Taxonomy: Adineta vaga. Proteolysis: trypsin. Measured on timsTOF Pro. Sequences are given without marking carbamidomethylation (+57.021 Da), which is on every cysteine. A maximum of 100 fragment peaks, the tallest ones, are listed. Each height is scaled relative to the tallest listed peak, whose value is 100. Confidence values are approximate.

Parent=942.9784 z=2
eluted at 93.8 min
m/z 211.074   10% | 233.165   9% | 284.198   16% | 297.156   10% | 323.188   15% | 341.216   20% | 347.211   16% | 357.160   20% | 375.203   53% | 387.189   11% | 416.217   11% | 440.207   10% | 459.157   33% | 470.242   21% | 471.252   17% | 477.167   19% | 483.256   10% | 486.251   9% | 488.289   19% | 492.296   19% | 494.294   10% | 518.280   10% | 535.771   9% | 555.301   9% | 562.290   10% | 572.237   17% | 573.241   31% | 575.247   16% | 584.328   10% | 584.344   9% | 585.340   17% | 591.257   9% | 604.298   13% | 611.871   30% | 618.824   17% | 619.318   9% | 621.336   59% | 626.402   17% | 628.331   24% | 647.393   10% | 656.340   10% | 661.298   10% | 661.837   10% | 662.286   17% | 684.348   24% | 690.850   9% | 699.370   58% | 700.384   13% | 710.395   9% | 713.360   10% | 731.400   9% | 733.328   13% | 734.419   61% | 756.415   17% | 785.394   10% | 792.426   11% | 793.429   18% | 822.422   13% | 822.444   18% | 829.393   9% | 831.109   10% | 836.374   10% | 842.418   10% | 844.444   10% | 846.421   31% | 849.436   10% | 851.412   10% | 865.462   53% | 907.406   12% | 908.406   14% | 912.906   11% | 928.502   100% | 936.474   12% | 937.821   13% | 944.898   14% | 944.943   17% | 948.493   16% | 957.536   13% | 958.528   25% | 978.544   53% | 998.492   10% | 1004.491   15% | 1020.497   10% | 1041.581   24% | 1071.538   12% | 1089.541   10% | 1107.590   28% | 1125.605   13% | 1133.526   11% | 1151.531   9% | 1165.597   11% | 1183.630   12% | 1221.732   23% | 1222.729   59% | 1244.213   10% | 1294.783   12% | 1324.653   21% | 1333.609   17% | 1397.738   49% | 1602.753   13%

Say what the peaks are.
284.198 b3
492.296 y4
562.290 b5
618.824 y10++
621.336 y5
734.419 y6
865.462 y7
907.406 b8
908.406 b8 isotope
978.544 y8
1020.497 b9
1107.590 y9
1133.526 b10-H2O
1151.531 b10

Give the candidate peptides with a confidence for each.
AIVYDSEELMIEGLFR - 0.99
Likely interfering peptide: AELEKEEIQLALEEAESALEQEEAK, charge 3, m/z 943.80; its peaks: y5 604.298, b7 829.393, y7 846.421, y9 1004.491, b10 1183.630, y12 1333.609